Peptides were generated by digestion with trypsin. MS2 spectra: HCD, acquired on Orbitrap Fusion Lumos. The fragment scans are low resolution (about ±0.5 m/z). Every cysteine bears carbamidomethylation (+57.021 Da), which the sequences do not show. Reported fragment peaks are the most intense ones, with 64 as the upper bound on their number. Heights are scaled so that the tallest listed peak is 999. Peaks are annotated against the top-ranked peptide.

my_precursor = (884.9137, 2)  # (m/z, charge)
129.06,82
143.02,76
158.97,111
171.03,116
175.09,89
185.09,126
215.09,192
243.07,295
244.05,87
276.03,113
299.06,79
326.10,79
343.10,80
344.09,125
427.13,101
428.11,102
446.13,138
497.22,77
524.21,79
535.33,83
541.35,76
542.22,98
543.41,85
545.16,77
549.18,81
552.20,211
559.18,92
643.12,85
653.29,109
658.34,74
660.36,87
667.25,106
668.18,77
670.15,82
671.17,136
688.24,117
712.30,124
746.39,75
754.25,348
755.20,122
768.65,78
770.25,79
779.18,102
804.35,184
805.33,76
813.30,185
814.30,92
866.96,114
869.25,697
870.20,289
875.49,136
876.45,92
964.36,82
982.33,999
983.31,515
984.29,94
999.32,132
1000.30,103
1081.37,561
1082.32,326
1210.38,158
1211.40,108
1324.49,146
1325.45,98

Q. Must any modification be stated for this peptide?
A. The answer is no.

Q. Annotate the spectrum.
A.
- y1, 175.09
- a2, 215.09
- b2, 243.07
- y2, 276.03
- b3-H2O, 326.10
- b3, 344.09
- b4-H2O, 427.13
- b5-NH3, 542.22
- y4, 552.20
- b5, 559.18
- y5, 667.25
- b6-H2O, 670.15
- b6-NH3, 671.17
- b6, 688.24
- y6, 754.25
- y6+i, 755.20
- b7-NH3, 770.25
- y7, 869.25
- y7+i, 870.20
- y8-H2O, 964.36
- y8, 982.33
- y8+i, 983.31
- y9, 1081.37
- y9+i, 1082.32
- y10, 1210.38
- y10+i, 1211.40
- y11, 1324.49
- y11+i, 1325.45

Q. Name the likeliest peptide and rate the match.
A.
#1 LETTNEVIDSDFETR, probability 99%

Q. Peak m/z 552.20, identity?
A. The peak at m/z 552.20 is assigned to y4, which represents the last 4 residues (FETR), charge 1+.